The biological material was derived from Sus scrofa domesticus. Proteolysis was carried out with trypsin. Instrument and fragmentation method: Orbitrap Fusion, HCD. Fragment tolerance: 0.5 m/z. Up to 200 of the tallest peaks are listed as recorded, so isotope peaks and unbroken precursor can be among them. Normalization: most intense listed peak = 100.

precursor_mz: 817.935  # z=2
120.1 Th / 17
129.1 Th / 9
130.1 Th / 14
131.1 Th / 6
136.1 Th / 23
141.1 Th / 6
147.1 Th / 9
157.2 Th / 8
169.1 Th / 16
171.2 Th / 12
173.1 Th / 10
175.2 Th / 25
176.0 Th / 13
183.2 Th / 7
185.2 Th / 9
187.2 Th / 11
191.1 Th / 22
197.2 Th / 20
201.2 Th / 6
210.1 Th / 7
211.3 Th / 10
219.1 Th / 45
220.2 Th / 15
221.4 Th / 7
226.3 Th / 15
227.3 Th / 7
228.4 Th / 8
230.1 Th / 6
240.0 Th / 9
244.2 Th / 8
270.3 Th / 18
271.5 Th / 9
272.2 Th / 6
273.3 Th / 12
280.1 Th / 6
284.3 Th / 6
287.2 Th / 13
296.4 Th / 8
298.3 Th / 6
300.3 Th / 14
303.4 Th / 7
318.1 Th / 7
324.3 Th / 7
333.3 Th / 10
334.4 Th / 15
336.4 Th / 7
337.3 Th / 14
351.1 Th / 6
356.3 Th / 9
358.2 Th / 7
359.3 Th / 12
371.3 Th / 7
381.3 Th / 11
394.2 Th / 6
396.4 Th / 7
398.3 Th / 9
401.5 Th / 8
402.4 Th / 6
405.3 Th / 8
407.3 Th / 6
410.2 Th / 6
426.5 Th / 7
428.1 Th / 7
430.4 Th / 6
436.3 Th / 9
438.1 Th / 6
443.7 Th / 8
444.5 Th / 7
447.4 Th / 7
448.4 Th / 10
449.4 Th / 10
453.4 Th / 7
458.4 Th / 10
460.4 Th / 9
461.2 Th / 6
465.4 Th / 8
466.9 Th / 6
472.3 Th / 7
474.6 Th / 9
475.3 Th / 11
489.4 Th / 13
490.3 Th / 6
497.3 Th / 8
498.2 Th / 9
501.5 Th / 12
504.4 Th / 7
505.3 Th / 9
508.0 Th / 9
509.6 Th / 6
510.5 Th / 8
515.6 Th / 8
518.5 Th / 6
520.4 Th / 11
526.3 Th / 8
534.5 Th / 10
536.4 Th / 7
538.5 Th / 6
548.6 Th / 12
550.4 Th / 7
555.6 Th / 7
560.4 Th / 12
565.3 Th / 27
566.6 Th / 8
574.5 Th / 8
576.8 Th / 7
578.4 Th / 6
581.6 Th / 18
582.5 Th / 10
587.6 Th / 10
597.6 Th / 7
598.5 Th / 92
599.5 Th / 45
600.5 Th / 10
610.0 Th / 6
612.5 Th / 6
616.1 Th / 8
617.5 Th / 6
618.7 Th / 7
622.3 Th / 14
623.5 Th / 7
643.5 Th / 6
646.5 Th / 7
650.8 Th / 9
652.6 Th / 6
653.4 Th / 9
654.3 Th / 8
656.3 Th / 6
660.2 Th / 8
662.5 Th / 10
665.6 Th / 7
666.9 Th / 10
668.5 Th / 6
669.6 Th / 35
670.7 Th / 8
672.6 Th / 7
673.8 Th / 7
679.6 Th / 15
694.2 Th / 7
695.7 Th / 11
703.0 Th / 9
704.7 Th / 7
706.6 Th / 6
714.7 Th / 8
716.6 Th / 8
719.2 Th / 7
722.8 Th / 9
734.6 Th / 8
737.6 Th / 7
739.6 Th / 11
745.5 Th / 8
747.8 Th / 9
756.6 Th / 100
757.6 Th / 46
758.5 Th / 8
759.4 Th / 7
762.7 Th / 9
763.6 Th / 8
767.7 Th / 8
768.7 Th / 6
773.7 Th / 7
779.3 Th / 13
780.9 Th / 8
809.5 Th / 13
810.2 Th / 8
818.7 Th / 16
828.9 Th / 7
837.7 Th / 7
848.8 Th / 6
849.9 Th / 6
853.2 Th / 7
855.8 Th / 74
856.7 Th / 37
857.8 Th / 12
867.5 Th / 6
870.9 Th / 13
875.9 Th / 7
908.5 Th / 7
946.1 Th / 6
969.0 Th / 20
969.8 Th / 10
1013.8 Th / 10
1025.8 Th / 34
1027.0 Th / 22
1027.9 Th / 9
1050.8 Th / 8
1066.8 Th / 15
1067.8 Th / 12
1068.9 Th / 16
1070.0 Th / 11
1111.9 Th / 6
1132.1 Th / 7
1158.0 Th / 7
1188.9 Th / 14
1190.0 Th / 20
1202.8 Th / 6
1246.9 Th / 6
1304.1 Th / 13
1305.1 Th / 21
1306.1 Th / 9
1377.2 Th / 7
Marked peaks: y1 = 175.2 | y3 = 303.4 | y5 = 501.5 | y6 = 598.5 | y7 = 669.6 | y8 = 756.6 | y9 = 855.8 | y11 = 1025.8 | y12 = 1188.9 | b2 = 219.1 | b4 = 447.4 | y9-H2O = 837.7 | b2-H2O = 201.2 | b7-H2O = 762.7 | Y immonium = 136.1 | y6 iso1 = 599.5 | y7 iso1 = 670.7 | y8 iso1 = 757.6 | y9 iso1 = 856.7 | y11 iso1 = 1027.0
Call: FALDYGLVSAPPTGAR
Estimated probability: 0.99
Other candidates: n/a
Formula: C75H115N19O22; Cleavages seen: 10 of 15; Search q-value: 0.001; Stretches of unproven order: F1-A2, L3-D4, G6-L7, P12-T13, G14-A15